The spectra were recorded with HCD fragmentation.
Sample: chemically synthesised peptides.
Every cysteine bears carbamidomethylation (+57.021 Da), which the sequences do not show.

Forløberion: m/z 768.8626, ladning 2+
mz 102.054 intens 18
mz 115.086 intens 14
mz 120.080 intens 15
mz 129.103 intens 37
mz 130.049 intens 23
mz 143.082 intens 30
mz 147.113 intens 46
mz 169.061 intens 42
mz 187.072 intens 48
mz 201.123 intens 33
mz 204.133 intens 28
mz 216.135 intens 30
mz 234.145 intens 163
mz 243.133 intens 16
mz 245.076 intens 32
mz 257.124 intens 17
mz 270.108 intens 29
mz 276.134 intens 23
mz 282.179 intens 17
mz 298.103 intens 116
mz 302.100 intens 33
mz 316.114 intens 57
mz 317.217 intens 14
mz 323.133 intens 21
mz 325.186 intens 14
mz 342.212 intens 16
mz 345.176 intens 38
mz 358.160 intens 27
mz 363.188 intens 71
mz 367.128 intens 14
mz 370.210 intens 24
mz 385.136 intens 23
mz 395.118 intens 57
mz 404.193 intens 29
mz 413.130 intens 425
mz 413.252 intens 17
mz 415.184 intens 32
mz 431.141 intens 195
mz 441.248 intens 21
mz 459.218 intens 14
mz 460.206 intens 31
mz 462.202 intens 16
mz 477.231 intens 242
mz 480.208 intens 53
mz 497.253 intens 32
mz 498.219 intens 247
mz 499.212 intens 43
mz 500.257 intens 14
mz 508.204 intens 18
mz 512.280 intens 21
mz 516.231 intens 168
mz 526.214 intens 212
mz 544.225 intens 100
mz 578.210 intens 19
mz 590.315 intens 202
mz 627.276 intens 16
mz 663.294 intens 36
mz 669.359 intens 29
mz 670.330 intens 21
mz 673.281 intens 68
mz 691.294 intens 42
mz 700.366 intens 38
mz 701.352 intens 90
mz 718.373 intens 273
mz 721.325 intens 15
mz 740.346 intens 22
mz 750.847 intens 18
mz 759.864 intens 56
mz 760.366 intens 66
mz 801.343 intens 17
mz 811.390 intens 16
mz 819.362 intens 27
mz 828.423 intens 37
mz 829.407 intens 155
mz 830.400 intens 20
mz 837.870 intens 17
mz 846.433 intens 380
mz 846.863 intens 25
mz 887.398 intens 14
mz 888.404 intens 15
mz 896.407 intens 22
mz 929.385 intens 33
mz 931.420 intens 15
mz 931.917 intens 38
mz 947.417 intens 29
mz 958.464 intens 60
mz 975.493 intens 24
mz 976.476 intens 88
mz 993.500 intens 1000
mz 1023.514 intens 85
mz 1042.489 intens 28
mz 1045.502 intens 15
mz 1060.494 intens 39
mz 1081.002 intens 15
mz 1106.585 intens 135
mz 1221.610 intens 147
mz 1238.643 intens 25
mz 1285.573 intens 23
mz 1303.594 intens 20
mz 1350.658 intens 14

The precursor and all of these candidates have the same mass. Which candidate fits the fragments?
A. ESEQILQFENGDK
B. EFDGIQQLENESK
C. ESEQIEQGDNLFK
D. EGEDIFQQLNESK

Candidate D: EGEDIFQQLNESK.

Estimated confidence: 99%
Assignments: 102.054 [a1] | 120.080 [imm(F)] | 129.103 [y1-H2O] | 147.113 [y1] | 169.061 [b2-H2O] | 187.072 [b2] | 216.135 [y2-H2O] | 234.145 [y2] | 245.076 [internal ED] | 257.124 [internal QQ] | 276.134 [internal FQ] | 298.103 [b3-H2O] | 302.100 [internal GED] | 316.114 [b3] | 345.176 [y3-H2O] | 358.160 [internal EDI] | 363.188 [y3] | 370.210 [internal QQL] | 404.193 [internal FQQ] | 413.130 [b4-H2O] | 415.184 [internal GEDI] | 431.141 [b4] | 459.218 [y4-H2O] | 460.206 [y4-NH3] | 477.231 [y4] | 497.253 [y8 2+] | 516.231 [a5] | 526.214 [b5-H2O] | 544.225 [b5] | 590.315 [y5] | 663.294 [a6] | 673.281 [b6-H2O] | 691.294 [b6] | 700.366 [y6-H2O] | 701.352 [y6-NH3] | 718.373 [y6] | 759.864 [p-H2O 2+] | 760.366 [p-H2O 2+ M+1] | 801.343 [b7-H2O] | 828.423 [y7-H2O] | 829.407 [y7-NH3] | 846.433 [y7] | 947.417 [b8] | 975.493 [y8-H2O] | 976.476 [y8-NH3] | 993.500 [y8] | 1042.489 [b9-H2O] | 1060.494 [b9] | 1106.585 [y9] | 1221.610 [y10] | 1285.573 [b11-H2O] | 1350.658 [y11]